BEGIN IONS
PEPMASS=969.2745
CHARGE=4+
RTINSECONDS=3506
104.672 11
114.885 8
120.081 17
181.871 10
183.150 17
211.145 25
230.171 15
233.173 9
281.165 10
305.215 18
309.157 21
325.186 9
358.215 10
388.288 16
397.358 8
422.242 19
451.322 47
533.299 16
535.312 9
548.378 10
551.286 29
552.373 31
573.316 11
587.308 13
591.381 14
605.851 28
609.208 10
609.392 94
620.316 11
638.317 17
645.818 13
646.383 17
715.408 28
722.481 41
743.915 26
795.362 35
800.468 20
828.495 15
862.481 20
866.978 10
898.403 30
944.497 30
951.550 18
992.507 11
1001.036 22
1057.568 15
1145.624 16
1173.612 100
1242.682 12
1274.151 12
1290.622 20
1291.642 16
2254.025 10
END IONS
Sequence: [+304.2071]-AEDASK[+304.2071]FELC[+57.0215]QLLPLFLPPTTVPPEC[+57.0215]HR - 90%
Mods: a TMTpro tag on the N-terminus, a TMTpro tag on K6, carbamidomethylation on C10 and carbamidomethylation on C26 | Elemental formula: C163[13C]14H279N39[15N]4O49S2 | Calculated mass: 3873.0454 Da | Precursor error: +6.1 ppm | Matched intensity: 25% | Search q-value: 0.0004 | Source protein: Neurochondrin (Ncdn, Q9Z0E0) | Protein positions: 232-259 | Observed mass: 3873.069 Da
What each peak is: [(120.081, "immonium F"), (305.215, "intact tag"), (358.215, "PLF internal"), (591.381, "ASK[+304.2071] internal"), (605.851, "b6^2"), (620.316, "b3"), (645.818, "y11^2"), (743.915, "b8^2"), (795.362, "y6"), (944.497, "b11^2"), (992.507, "b12-NH3^2"), (1001.036, "b12^2"), (1057.568, "b13^2"), (1290.622, "y11")]

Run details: The sample was taken from Mus musculus. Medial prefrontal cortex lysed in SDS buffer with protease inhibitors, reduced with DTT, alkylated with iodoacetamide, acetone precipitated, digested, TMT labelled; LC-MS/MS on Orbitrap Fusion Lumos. Digestion was done with trypsin. Tandem mass spectra were obtained on Orbitrap Fusion Lumos.